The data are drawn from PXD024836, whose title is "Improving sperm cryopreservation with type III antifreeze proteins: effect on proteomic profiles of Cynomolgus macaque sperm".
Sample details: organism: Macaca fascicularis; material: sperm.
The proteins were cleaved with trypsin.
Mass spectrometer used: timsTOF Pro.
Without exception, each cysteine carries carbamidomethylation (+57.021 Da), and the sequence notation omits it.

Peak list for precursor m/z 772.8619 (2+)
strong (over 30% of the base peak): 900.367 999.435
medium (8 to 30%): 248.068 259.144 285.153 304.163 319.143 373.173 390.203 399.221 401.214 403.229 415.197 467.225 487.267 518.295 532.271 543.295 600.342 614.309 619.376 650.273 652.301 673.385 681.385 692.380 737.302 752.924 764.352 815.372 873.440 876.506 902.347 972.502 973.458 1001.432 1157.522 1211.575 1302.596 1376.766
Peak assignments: 650.273 y5, 737.302 y6 +S, 900.367 y7 +Y, 999.435 y8 +V, 1302.596 y11 +FGV, 390.203 b3 +IEF, 373.173 y3-H2O, 764.352 precursor-NH3²⁺, 304.163 internal-FGV, 403.229 internal-FGVV
Best candidate: IEFGVVYSCVEDK, 99%
Modified residues: only the fixed ones
Mass error: -8.8 ppm
Backbone bonds with an ion: 6 of 12
Measured neutral mass: 1543.709 Da
Order not shown by the fragments: I1-E2, G4-V5, C9-K13